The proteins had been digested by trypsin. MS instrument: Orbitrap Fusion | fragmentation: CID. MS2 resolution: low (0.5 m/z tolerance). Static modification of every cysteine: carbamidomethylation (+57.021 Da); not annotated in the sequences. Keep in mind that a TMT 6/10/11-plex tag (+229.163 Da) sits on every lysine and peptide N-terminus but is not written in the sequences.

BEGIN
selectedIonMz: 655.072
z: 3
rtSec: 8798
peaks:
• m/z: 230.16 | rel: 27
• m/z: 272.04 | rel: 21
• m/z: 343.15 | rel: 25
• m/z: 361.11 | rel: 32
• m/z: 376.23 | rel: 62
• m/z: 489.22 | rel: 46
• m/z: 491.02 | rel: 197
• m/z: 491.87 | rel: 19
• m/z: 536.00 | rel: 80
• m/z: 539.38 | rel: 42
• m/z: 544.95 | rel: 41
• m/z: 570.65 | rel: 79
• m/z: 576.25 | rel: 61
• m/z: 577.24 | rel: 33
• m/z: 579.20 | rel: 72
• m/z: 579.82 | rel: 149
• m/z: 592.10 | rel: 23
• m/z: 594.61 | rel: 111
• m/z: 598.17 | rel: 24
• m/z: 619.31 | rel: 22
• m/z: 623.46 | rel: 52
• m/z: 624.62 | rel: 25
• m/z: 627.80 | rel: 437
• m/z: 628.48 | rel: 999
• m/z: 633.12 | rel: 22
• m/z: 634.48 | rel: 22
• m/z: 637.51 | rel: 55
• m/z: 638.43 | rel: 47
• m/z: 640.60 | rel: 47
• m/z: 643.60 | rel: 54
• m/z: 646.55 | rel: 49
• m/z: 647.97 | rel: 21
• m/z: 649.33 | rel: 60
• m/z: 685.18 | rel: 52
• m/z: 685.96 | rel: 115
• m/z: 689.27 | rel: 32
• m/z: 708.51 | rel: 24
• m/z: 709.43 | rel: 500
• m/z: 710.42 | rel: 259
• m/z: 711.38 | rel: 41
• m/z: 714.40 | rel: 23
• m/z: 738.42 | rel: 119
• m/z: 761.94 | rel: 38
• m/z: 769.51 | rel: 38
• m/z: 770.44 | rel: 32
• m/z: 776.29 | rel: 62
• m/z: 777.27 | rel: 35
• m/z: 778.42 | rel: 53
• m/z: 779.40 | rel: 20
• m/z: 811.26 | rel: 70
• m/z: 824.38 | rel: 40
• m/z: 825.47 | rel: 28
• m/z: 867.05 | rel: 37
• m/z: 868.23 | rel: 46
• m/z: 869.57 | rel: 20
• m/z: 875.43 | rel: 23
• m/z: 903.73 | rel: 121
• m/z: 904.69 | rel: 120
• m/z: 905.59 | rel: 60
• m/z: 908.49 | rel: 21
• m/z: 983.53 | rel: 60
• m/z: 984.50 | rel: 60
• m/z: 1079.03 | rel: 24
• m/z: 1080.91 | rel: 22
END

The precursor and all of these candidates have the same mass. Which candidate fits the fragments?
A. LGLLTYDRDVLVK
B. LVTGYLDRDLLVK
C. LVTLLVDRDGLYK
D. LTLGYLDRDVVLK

Pick C, LVTLLVDRDGLYK.

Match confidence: 99%
Ions assigned:
709.43  y4
627.80  b9^2
710.42  y4 isotope
491.02  y6^2
376.23  y1
983.53  b7
824.38  y5
769.51  b5
343.15  b1